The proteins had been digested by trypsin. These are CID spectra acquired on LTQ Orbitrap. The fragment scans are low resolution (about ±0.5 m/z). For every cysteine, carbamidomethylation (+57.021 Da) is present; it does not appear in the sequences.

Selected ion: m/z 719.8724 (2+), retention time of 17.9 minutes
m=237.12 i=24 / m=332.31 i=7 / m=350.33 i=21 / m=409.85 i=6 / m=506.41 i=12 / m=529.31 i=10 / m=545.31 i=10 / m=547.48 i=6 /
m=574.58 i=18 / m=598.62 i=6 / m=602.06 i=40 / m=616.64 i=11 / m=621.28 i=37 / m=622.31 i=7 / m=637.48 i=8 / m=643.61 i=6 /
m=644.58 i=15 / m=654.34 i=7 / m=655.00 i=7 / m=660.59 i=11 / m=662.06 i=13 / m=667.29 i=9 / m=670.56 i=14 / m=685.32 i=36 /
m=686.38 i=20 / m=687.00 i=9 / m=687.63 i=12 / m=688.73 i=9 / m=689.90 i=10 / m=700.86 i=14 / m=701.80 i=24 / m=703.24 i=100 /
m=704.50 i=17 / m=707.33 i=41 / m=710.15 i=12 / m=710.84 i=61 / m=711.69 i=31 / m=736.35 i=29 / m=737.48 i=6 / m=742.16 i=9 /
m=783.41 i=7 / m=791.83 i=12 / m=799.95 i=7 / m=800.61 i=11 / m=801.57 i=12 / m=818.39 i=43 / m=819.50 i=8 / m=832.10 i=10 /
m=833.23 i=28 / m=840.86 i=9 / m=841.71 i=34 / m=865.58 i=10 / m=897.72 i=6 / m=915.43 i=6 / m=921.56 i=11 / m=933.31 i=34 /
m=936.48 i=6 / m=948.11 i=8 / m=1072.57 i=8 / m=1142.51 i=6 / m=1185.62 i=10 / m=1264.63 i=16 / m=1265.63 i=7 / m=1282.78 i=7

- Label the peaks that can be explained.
  703.24 y6, 818.39 y7 +D, 409.85 y7^2, 933.31 y8 +D, 545.31 y10^2 +GV, 602.06 y11^2 +L, 670.56 y12^2 +H, 237.12 b2 +VH, 350.33 b3 +L, 506.41 b5 +GV, 621.28 b6 +D, 736.35 b7 +D, 865.58 b8 +E, 1264.63 b12, 915.43 y8-H2O, 1072.57 y10-NH3, 1185.62 y11-NH3, 332.31 b3-H2O, 710.84 prec-H2O^2, 622.31 b6 iso1, 737.48 b7 iso1, 819.50 y7 iso1, 1265.63 b12 iso1

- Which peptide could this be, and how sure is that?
  VHLGVDDESVGRR
Chance of being right: 99%
Other possibilities: none found

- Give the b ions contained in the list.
  b2, b3, b5, b6, b7, b8 and b12.

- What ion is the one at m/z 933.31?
  m/z 933.31 is identified as y8, representing the last 8 residues (DDESVGRR), charge 1+.

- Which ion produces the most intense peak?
  The peak at m/z 703.24 belongs to y6, i.e. the last 6 residues (ESVGRR), charge 1+.

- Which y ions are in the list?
  y6, y7, y8, y10, y11 and y12.